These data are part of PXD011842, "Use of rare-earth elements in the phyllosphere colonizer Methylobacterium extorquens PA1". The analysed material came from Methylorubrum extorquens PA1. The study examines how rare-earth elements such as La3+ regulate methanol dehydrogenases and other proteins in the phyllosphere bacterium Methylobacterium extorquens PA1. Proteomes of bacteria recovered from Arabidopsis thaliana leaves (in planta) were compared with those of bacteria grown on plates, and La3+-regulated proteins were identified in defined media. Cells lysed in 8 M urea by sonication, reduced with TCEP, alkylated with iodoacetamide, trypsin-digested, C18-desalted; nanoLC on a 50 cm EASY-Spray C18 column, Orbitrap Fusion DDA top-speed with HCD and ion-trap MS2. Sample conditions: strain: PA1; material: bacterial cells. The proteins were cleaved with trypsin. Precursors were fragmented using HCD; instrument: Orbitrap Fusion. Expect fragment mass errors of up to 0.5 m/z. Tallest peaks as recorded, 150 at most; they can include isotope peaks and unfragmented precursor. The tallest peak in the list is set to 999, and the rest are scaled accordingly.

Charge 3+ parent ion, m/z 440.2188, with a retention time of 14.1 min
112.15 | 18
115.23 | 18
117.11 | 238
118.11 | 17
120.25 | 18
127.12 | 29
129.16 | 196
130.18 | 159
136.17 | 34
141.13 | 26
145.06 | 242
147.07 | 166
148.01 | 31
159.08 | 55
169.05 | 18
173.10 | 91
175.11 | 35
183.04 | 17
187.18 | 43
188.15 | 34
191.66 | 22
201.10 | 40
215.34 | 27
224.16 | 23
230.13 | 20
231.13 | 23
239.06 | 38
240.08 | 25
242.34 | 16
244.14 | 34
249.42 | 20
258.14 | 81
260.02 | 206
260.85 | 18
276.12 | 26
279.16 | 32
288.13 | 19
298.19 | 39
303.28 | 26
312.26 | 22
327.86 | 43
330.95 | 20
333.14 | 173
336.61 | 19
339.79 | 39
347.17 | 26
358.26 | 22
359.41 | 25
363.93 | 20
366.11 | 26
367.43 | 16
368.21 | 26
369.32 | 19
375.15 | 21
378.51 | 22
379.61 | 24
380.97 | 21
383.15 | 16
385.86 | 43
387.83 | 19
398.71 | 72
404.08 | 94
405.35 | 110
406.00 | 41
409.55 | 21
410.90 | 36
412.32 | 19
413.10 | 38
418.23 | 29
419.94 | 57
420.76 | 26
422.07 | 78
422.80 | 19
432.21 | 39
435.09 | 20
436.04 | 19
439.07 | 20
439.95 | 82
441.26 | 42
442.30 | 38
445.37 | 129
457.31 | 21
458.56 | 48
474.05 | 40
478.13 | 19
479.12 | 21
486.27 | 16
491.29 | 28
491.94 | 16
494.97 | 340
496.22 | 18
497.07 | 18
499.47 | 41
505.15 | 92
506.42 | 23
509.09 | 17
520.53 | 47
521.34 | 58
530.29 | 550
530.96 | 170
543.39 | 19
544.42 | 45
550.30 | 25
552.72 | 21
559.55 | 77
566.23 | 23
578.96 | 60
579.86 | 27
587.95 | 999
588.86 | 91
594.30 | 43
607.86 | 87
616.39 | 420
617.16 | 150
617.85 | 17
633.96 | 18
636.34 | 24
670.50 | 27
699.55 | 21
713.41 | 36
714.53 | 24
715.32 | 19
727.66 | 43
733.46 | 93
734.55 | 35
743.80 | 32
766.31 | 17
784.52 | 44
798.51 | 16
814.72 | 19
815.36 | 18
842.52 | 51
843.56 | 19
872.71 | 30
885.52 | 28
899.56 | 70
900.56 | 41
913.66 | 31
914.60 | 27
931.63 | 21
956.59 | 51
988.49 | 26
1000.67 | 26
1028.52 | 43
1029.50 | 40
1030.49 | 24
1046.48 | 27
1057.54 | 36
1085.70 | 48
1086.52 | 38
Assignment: SGDAVRPMTAGEK
Confidence: very strong
Calculated mass: 1317.6347 Da; Precursor mass error: -0.1 ppm; Intensity explained: 47%; Bonds covered: 12 of 12; Protein: MFS transporter (BK022_01550, A0A1S1P8S3); Taxon: Methylorubrum extorquens; Residues whose order the peaks leave open: none
Annotation: 587.95: y11++, 530.29: y10++, 616.39: y12++, 494.97: y9++, 145.06: b2, 117.11: a2, 260.02: b3, 129.16: y1-H2O, 333.14: y3, 147.07: y1, 445.37: y8++, 404.08: y4, 733.46: y7, 505.15: y5, 258.14: y2-H2O, 734.55: y7 iso1, 276.12: y2, 988.49: y9, 636.34: y6